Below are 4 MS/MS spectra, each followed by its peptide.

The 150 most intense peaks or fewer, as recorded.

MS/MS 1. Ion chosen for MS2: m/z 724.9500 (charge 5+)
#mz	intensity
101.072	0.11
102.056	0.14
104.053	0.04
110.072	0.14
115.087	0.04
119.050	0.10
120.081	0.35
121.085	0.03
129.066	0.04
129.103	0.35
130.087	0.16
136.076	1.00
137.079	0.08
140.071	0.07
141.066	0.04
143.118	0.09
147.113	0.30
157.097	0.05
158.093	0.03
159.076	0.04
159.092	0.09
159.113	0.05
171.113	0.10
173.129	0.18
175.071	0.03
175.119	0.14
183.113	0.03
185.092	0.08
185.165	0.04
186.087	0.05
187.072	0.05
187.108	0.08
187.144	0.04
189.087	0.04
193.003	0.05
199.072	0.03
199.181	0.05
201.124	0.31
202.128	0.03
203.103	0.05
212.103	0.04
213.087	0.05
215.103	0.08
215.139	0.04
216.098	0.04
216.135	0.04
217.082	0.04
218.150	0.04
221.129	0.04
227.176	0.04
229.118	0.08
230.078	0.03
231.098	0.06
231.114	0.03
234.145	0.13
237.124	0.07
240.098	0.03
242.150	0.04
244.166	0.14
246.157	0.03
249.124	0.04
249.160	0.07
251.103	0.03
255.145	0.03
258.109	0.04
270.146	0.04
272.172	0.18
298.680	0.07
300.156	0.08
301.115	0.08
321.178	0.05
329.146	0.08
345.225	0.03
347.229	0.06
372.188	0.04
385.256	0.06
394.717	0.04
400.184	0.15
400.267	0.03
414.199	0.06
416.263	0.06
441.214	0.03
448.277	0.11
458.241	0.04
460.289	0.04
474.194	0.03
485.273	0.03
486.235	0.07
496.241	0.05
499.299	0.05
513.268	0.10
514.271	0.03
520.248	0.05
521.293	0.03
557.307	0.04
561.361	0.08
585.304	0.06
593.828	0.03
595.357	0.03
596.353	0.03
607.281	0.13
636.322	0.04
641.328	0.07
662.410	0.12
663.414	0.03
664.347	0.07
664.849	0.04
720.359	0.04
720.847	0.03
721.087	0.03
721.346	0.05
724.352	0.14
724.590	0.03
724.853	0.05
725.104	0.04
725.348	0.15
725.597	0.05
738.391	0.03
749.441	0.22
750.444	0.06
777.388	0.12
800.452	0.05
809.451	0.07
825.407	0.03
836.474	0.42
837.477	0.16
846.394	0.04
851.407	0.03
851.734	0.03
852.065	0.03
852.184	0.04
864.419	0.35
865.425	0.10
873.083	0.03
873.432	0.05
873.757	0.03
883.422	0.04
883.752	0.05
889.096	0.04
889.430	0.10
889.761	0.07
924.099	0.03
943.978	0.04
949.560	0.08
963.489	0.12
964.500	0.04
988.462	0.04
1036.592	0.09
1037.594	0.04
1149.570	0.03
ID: VDNALQSGNSQESVTEQDSKDSTYSLSSTLTLSK selected as M+1 - good
Matched intensity: 39% | Backbone bonds with an ion: 15 of 33 | Neutral mass: 3619.714 Da (M+1 peak)
Fragment ions:
  101.072 imm(Q)
  102.056 imm(E)
  129.103 y1-H2O
  130.087 y1-NH3
  136.076 imm(Y)
  137.079 imm(Y) 13C
  147.113 y1
  187.108 a2
  215.103 b2
  216.135 y2-H2O
  234.145 y2
  301.115 int. DNA
  329.146 b3
  347.229 y3
  372.188 a4
  400.184 b4
  414.199 int. DNAL
  448.277 y4
  485.273 a5
  496.241 b5-NH3
  513.268 b5
  514.271 b5 13C
  561.361 y5
  641.328 b6
  662.410 y6
  663.414 y6 13C
  721.346 precursor-NH3 5+
  749.441 y7
  750.444 y7 13C
  836.474 y8
  837.477 y8 13C
  949.560 y9
  1036.592 y10
  1037.594 y10 13C

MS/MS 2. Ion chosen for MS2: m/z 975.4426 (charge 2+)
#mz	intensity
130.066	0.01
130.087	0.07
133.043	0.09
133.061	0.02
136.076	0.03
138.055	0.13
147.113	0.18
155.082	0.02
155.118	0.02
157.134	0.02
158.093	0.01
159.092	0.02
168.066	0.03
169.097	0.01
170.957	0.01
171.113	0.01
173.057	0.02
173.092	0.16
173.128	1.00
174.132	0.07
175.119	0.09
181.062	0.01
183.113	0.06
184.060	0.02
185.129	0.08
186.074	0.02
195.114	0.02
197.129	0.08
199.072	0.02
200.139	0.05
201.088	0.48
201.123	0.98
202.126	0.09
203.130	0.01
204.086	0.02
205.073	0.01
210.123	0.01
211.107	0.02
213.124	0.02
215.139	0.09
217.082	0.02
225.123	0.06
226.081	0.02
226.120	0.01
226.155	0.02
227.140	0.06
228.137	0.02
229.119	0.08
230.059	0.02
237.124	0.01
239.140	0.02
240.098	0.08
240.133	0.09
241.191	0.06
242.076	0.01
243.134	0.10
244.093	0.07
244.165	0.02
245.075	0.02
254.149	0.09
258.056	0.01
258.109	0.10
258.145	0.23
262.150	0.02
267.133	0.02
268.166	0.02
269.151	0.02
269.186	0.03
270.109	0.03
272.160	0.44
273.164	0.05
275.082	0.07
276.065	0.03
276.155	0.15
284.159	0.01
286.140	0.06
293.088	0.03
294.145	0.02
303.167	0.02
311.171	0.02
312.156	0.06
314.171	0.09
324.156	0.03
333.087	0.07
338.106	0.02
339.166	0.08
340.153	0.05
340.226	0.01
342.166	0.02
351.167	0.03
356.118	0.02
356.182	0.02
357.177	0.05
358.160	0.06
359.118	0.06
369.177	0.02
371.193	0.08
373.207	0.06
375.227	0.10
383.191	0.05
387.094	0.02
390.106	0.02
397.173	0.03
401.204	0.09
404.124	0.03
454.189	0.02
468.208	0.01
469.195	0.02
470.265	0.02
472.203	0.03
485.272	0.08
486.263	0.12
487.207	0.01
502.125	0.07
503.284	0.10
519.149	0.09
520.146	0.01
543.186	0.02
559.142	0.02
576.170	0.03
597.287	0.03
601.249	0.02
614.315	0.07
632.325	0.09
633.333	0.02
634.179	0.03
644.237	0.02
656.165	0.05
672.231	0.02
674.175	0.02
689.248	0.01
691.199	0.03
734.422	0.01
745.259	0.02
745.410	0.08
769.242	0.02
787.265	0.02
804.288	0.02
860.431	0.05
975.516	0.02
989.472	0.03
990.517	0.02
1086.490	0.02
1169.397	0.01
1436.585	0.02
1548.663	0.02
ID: SLAELGDC[Carbamidomethyl]NEDLEQVEK selected as M+1 - good
Matched intensity: 74% | Backbone bonds with an ion: 11 of 16 | Protein: Spondin-1 (SPON1, Q9HCB6) | Neutral mass: 1948.871 Da (M+1 peak)
Fragment ions:
  130.087 y1-NH3
  133.043 imm(C(cam))
  147.113 y1
  157.134 int. LA-CO
  171.113 int. LG
  173.057 int. GD
  173.092 int. AE-CO
  173.128 a2
  174.132 a2 13C
  183.113 b2-H2O
  185.129 int. LA
  201.088 int. AE
  201.123 b2
  202.126 b2 13C
  203.130 b2 13C2
  215.139 int. EL-CO
  217.082 int. ED-CO
  225.123 int. EL-H2O
  226.081 int. NE-H2O
  229.119 int. DL
  240.098 int. EQ-H2O
  243.134 int. EL
  244.093 int. NE
  244.165 a3
  245.075 int. ED
  254.149 b3-H2O
  258.109 int. EQ
  258.145 y2-H2O
  272.160 b3
  273.164 b3 13C
  275.082 int. C[Carbamidomethyl]N
  276.065 int. DC[Carbamidomethyl]
  276.155 y2
  286.140 int. LGD
  314.171 int. LAE
  333.087 int. GDC[Carbamidomethyl]
  339.166 int. EQV-H2O
  340.153 int. EDL-H2O
  357.177 int. EQV
  358.160 int. EDL
  359.118 int. NED
  371.193 int. LEQ
  373.207 a4
  375.227 y3
  383.191 b4-H2O
  390.106 int. DC[Carbamidomethyl]N
  401.204 b4
  404.124 int. C[Carbamidomethyl]NE
  472.203 int. NEDL
  485.272 y4-H2O
  487.207 int. EDLE
  503.284 y4
  519.149 int. DC[Carbamidomethyl]NE
  614.315 y5-H2O
  632.325 y5
  633.333 y5 13C
  745.410 y6
  860.431 y7
  989.472 y8
  1086.490 y9-NH3

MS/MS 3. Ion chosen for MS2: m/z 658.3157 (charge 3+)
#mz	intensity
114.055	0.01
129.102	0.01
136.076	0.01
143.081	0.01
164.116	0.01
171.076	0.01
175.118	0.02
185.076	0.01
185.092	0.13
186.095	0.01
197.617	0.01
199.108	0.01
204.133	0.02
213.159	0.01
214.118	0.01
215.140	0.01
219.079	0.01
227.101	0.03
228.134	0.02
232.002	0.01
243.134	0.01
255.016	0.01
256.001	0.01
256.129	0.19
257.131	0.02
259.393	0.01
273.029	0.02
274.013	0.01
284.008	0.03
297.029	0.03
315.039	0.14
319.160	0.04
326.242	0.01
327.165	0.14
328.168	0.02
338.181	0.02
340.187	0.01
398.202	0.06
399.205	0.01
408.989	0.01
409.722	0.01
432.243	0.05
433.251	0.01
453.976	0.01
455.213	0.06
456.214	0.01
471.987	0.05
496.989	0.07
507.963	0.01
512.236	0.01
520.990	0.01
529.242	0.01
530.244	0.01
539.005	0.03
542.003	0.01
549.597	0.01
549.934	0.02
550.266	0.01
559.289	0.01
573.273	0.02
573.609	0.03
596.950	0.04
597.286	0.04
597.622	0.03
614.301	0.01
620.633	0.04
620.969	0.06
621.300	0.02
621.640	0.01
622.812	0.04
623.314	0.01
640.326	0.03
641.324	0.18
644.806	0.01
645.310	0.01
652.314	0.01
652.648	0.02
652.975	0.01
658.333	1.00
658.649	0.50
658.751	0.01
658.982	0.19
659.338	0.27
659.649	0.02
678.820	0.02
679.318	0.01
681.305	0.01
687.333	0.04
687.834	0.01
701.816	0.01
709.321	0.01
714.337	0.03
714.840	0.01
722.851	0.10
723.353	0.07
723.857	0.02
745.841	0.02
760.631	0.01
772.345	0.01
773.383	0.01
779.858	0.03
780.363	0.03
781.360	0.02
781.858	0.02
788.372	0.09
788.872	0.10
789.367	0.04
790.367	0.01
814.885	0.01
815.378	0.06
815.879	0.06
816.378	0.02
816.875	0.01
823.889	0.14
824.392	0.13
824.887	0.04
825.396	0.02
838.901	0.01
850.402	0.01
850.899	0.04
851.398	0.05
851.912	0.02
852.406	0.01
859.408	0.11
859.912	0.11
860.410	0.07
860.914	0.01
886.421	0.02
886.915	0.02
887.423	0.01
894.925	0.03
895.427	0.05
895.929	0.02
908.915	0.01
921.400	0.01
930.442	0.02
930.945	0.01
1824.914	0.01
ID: [Acetyl]-AAAAAMAEQESARNGGRNR - firm
Matched intensity: 46% | Backbone bonds with an ion: 9 of 18 | Protein: Golgi to ER traffic protein 4 homolog (GET4, Q7L5D6) | Neutral mass: 1971.925 Da
Fragment ions:
  114.055 b1
  143.081 int. AA
  175.118 y1
  185.092 b2
  186.095 b2 13C
  214.118 int. AAA
  228.134 a3
  243.134 y4-NH3 2+
  256.129 b3
  257.131 b3 13C
  327.165 b4
  328.168 b4 13C
  398.202 b5
  399.205 int. ARNG
  529.242 b6
  573.273 y16 3+
  573.609 y16 3+ 13C
  596.950 y17 3+
  597.286 y17 3+ 13C
  597.622 y17 3+ 13C2
  614.301 y11-NH3 2+
  620.633 y18 3+
  620.969 y18 3+ 13C
  621.300 y18 3+ 13C2
  621.640 y18 3+ 13C3
  622.812 y11 2+
  623.314 y11 2+ 13C
  652.314 precursor-H2O 3+
  652.648 precursor-H2O 3+ 13C
  678.820 y12-NH3 2+
  679.318 y12-NH3 2+ 13C
  687.333 y12 2+
  687.834 y12 2+ 13C
  714.337 y13-NH3 2+
  714.840 y13-NH3 2+ 13C
  722.851 y13 2+
  723.353 y13 2+ 13C
  723.857 y13 2+ 13C2
  779.858 y14-NH3 2+
  780.363 y14-NH3 2+ 13C
  788.372 y14 2+
  788.872 y14 2+ 13C
  789.367 y14 2+ 13C2
  814.885 y15-H2O 2+
  815.378 y15-NH3 2+
  815.879 y15-NH3 2+ 13C
  816.378 y15-NH3 2+ 13C2
  816.875 y15-NH3 2+ 13C3
  823.889 y15 2+
  824.392 y15 2+ 13C
  824.887 y15 2+ 13C2
  825.396 y15 2+ 13C3
  850.402 y16-H2O 2+
  850.899 y16-NH3 2+
  851.398 y16-NH3 2+ 13C
  859.408 y16 2+
  859.912 y16 2+ 13C
  860.410 y16 2+ 13C2
  860.914 y16 2+ 13C3
  886.421 y17-NH3 2+
  886.915 y17-NH3 2+ 13C
  887.423 y17-NH3 2+ 13C2
  894.925 y17 2+
  895.427 y17 2+ 13C
  895.929 y17 2+ 13C2
  930.442 y18 2+
  930.945 y18 2+ 13C

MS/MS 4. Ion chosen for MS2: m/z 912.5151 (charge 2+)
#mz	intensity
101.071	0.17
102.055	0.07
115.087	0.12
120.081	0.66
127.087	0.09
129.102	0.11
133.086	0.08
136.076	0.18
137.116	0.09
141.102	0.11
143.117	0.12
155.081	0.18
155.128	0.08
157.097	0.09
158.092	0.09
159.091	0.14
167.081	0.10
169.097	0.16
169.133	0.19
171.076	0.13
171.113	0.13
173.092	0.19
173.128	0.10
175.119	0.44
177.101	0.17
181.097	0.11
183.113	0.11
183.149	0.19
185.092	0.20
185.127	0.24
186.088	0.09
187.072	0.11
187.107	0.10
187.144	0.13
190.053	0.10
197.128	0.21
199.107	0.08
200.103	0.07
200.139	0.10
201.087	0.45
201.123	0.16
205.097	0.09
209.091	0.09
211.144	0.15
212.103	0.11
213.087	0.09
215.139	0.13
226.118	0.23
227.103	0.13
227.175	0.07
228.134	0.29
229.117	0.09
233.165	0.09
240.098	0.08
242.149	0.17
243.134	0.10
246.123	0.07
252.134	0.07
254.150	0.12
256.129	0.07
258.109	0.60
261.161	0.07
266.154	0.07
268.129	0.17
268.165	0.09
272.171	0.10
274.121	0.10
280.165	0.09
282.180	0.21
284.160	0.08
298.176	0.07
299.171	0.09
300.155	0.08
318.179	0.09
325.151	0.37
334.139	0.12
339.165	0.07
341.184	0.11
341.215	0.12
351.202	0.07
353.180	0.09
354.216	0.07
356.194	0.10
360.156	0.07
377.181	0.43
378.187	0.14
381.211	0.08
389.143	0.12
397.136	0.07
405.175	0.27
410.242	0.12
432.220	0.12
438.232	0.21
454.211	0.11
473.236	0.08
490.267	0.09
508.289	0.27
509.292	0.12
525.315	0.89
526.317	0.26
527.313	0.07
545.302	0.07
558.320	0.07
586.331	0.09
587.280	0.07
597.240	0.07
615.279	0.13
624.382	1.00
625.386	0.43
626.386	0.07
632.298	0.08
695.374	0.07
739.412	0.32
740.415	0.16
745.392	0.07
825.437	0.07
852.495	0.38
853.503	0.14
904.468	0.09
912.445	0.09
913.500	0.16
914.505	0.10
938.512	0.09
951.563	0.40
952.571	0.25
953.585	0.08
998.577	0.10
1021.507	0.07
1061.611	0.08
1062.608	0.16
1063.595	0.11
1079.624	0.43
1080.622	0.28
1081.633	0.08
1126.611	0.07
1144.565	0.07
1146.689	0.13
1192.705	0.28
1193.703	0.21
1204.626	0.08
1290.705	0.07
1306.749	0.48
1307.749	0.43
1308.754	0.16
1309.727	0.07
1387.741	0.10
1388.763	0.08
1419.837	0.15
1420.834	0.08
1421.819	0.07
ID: AEGFINLKVIDVPGPVR - good
Matched intensity: 38% | Backbone bonds with an ion: 11 of 16 | Protein: Titin (TTN, Q8WZ42) | Neutral mass: 1823.016 Da
Fragment ions:
  102.055 imm(E)
  120.081 imm(F)
  158.092 y1-NH3
  173.092 a2
  175.119 y1
  201.087 b2
  240.098 b3-H2O
  252.134 int. PGP
  254.150 int. VPG
  258.109 b3
  318.179 int. GFI
  334.139 int. EGF
  351.202 int. VPGP
  354.216 y3-NH3
  377.181 a4
  378.187 a4 13C
  405.175 b4
  508.289 y5-NH3
  509.292 y5-NH3 13C
  525.315 y5
  526.317 y5 13C
  615.279 b6-NH3
  624.382 y6
  625.386 y6 13C
  626.386 y6 13C2
  632.298 b6
  739.412 y7
  740.415 y7 13C
  745.392 b7
  852.495 y8
  853.503 y8 13C
  951.563 y9
  952.571 y9 13C

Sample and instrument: This sample is of Homo sapiens origin. Peptides were generated by digestion with trypsin. The method of fragmentation was HCD.